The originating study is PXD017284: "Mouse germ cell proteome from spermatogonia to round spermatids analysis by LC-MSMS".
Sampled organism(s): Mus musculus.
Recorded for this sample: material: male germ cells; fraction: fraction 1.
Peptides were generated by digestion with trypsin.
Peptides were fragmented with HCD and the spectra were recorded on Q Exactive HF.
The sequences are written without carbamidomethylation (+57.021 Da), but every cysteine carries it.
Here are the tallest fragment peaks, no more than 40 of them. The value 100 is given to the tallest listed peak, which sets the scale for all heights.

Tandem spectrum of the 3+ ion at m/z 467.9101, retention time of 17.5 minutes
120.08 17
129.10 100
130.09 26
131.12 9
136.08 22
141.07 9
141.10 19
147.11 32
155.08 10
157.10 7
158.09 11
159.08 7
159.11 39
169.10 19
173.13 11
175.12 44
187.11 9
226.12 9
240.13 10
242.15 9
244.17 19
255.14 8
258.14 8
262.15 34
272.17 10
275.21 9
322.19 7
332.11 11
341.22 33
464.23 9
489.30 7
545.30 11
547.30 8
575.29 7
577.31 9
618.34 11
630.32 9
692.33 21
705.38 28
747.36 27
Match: APASSPSVSEDVKK
Assignment confidence: 0.99
Modified residues: none
Calculated monoisotopic mass: 1400.7147 Da
Share of listed intensity explained: 39%
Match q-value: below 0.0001
From protein: Solute carrier family 4 (anion exchanger), member 1, adaptor protein (Slc4a1ap, E9PX68)
Position in protein: 35-48
Species: Mus musculus
Peaks accounted for: y1-18 at 129.10, y1-17 at 130.09, a2 at 141.10, y1 at 147.11, b2 at 169.10, b3 at 240.13, y2 at 275.21, SED internal at 332.11, y4 at 489.30, y5 at 618.34, y6 at 705.38